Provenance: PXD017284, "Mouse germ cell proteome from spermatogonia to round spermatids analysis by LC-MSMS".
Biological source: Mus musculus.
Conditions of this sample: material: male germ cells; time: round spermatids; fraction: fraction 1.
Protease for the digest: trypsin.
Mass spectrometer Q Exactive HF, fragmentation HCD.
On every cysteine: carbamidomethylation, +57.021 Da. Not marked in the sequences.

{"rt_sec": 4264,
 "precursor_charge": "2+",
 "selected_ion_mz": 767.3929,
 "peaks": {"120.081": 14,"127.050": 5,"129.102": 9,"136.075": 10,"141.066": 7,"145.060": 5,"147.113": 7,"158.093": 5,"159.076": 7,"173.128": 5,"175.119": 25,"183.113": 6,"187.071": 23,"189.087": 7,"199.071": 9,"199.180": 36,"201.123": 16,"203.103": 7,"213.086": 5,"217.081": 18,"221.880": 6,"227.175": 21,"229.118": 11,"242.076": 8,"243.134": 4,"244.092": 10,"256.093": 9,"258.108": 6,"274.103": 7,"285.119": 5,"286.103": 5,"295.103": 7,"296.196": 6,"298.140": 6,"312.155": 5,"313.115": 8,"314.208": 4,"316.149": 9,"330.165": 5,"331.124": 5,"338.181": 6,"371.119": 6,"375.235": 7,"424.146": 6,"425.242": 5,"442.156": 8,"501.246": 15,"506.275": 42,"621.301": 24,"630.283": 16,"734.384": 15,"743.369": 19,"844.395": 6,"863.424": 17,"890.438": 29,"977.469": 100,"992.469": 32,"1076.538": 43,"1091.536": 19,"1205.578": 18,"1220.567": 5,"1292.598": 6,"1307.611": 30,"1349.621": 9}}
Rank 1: LLSEVEELN[Deamidated]MSLR
Match confidence: 0.99
Competing matches: nothing close
Mods: deamidation on N9
Molecular formula: C65H112N16O24S
Monoisotopic mass: 1532.7756 Da
Cleavages seen: 10 of 12
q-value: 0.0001
Source protein: Tektin-4 (Tekt4, Q149S1)
Species: Mus musculus
Fragment ions:
175.119  y1
375.235  y3
506.275  y4
621.301  y5
734.384  y6
863.424  y7
992.469  y8
1091.536  y9
1307.611  y11
227.175  b2
314.208  b3
158.093  y1-NH3
296.196  b3-H2O
425.242  b4-H2O
199.180  a2
298.140  internal-SEV-H2O
312.155  internal-LSE-H2O
316.149  internal-SEV
330.165  internal-LSE